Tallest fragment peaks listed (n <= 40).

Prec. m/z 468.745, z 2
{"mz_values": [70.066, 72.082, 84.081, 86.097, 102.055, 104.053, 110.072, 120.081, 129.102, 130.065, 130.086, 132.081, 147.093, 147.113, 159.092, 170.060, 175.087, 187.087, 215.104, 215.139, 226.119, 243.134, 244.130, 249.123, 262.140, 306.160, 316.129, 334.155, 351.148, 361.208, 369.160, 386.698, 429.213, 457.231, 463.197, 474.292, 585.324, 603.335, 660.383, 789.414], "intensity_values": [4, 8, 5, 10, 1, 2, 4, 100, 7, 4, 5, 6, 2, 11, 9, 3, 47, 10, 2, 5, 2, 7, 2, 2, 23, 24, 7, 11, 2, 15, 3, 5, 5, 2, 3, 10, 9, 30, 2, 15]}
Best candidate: FWEIVDK
Estimated probability: 99%
Bond coverage: 6 of 6 | Protein: Acetyl-coenzyme A synthetase (acs, A0ABX6EJQ9) | Location: 338-344 | Neutral mass: 935.475 Da | Order not shown by the fragments: none
Annotated peaks:
- Imm-V, 72.082
- Imm-K-NH3, 84.081
- Imm-L/I, 86.097
- Imm-E, 102.055
- Imm-F, 120.081
- y1-H2O, 129.102
- y1-NH3, 130.086
- y1, 147.113
- Imm-W, 159.092
- int VD, 215.104
- int EI-CO, 215.139
- int EI, 243.134
- y2-H2O, 244.130
- y2, 262.140
- a2, 306.160
- int WE, 316.129
- b2, 334.155
- y3, 361.208
- y6-NH3^2, 386.698
- int WEI, 429.213
- int EIVD, 457.231
- b3, 463.197
- y4, 474.292
- y5-H2O, 585.324
- y5, 603.335
- y6, 789.414

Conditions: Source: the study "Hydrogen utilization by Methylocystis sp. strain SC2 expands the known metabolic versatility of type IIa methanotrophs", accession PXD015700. organism=Methylocystis hydrogenophila. Recorded for this sample: strain: SC2; material: cells. The proteins were cleaved with trypsin. Source instrument: Q Exactive.